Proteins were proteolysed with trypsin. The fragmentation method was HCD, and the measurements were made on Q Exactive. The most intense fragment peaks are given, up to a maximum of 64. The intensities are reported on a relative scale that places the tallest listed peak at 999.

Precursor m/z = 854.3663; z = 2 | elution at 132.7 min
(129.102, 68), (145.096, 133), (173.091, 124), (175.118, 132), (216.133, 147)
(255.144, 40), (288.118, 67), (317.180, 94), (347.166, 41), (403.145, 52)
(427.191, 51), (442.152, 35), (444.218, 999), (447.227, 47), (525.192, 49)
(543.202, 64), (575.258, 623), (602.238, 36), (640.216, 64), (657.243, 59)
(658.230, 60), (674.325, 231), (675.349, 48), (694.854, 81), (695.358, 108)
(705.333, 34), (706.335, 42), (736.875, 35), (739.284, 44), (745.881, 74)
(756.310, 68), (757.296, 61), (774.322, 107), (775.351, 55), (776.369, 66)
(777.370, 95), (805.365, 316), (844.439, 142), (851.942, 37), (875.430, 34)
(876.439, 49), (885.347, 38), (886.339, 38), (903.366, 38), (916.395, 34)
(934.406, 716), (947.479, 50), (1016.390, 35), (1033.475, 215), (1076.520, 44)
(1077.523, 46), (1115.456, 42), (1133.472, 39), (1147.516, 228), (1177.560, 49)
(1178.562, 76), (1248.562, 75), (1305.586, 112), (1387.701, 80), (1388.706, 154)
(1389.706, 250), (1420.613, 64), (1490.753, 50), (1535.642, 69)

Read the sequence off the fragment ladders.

The precursor is at m/z 854.3663, its charge is 2+, and its neutral mass is 1706.718 Da.

The y-ion series, read from the C-terminus, with a start of 19.018 (water plus a proton):
y1 175.118: +156.100 = R
y3 347.166: +172.048 = a mass that would fit D + G
y4 444.218: +97.052 = P
y5 575.258: +131.040 = M
y6 674.325: +99.067 = V
y7 805.365: +131.040 = M
y8 934.406: +129.041 = E
y9 1033.475: +99.069 = V
y10 1147.516: +114.041 = N
y11 1248.562: +101.046 = T
y12 1305.586: +57.024 = G
y13 1420.613: +115.027 = D
y14 1535.642: +115.029 = D
How far from the last y ion to MH+? 172.08 = a mass that would fit A + T

b series | from N-terminus | start H+ (1.007):
b2 173.091: +172.084 = a mass that would fit A + T
b3 288.118: +115.027 = D
b4 403.145: +115.027 = D
b? 774.322: +371.177 = an unread stretch
b? 903.366: +129.044 = E
b? 1133.472: +230.106 = a mass that would fit E + T, or M + V

Partial sequence: [172.084]DDGTNVEMVMP[172.048]R.

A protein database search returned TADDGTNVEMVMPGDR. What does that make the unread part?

The gap of 172.084 is TA, calculated 172.085.
The gap of 172.048 is GD, calculated 172.048.
Peptide mass: 1706.724 Da (calculated).

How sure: very strong, 99%
Identified fragments: a2 (145.096), b2 (173.091), y1 (175.118), b3 (288.118), y3 (347.166), b4 (403.145), y4-17 (427.191), b5-18 (442.152), y4 (444.218), b6-18 (543.202), y5 (575.258), b7-18 (657.243), b7-17 (658.230), y6 (674.325), b8-18 (756.310), b8-17 (757.296), b8 (774.322), y7 (805.365), b9-18 (885.347), b9-17 (886.339), b9 (903.366), y8-18 (916.395), y8 (934.406), b10-18 (1016.390), y9 (1033.475), b11-18 (1115.456), b11 (1133.472), y10 (1147.516), y11 (1248.562), y12 (1305.586), y13 (1420.613), y14 (1535.642)